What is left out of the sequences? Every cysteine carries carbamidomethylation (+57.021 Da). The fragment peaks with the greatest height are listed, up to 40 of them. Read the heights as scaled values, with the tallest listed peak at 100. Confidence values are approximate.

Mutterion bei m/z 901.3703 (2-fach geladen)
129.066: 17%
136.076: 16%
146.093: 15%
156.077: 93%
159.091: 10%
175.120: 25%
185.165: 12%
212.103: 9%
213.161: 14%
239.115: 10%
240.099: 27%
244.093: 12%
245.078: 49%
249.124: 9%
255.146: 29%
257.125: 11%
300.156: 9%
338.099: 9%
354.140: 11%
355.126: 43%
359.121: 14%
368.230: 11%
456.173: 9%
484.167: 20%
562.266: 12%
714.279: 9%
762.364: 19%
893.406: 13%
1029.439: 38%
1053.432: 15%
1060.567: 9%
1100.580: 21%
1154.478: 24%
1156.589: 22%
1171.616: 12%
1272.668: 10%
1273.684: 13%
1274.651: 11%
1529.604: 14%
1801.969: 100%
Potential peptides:
1. QQDEFTCMSCFLVH (99%)
PTMs: only the fixed ones
Chemical formula: C76H112N20O25S3
Monoisotopic mass: 1800.7270 Da
Matched intensity: 53%
Bonds covered: 8 of 13
Protein: dUTPase (SRIMR7_09910, A0ABY3YWW2)
Specificity: one end was not made by the enzyme
Stretches of unproven order: D3-F5, S9-F11
Ion assignments: 156.077 -> y1, 245.078 -> internal-DE, 355.126 -> b3-NH3, 255.146 -> y2, 240.099 -> b2-NH3, 1154.478 -> y9, 484.167 -> b4-NH3, 762.364 -> y6, 1053.432 -> y8, 1529.604 -> b12-H2O, 213.161 -> internal-LV, 893.406 -> y7, 244.093 -> internal-QD, 185.165 -> internal-LV-CO, 257.125 -> b2, 354.140 -> b3-H2O, 368.230 -> y3, 239.115 -> b2-H2O, 249.124 -> internal-FT

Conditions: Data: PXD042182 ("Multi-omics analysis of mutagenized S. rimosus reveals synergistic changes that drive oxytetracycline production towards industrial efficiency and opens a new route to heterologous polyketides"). Sample species: Streptomyces rimosus subsp. rimosus. Conditions of this sample: material: cells. The proteins were cleaved with trypsin. The mass spectrometer was Q Exactive HF. Peaks come from MaxQuant's processed lists, in which most multiply charged fragments are given as 1+.